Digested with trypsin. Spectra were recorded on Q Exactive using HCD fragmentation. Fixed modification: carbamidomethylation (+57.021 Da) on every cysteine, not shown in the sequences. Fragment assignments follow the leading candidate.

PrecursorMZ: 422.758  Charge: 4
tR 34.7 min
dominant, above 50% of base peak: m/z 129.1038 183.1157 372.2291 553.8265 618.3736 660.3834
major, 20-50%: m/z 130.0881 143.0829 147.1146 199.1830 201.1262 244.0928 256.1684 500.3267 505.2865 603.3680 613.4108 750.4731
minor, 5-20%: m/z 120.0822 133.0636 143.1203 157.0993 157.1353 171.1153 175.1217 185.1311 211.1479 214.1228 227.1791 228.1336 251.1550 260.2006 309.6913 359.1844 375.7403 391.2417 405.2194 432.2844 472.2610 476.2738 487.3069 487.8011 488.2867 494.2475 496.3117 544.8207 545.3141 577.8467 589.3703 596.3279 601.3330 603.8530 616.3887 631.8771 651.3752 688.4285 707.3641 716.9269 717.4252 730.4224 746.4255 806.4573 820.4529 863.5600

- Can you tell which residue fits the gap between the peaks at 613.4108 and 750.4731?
  Delta = 137.0623; match: histidine (H) (residue mass 137.0589).

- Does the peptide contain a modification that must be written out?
  No, none.

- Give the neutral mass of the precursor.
  Evaluating 4 × (m/z − 1.00728) gives 1687.003 Da.

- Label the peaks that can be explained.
  y1 (147.1146); y4 (372.2291); y5 (500.3267); y6 (613.4108); y7 (750.4731); y7²⁺ (375.7403); y8 (863.5600); y8²⁺ (432.2844); y9²⁺ (496.3117); y10²⁺ (553.8265); y11²⁺ (603.3680); y12²⁺ (631.8771); y13²⁺ (660.3834); y14²⁺ (716.9269); b2 (143.0829); b3 (256.1684); y1-H2O (129.1038); y1-NH3 (130.0881); y2-NH3 (201.1262); y9-NH3²⁺ (487.8011); y10-H2O²⁺ (544.8207); y10-NH3²⁺ (545.3141); y13-H2O²⁺ (651.3752); int LG-CO (143.1203); int GV (157.0993); int AI-CO (157.1353); int LG (171.1153); int AI (185.1311); int IL-CO (199.1830); int GGV (214.1228); int IL (227.1791); int IH (251.1550); y14²⁺ 13C (717.4252)

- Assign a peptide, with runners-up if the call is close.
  {"AAILGGVDQIHIKPGAK": 0.99}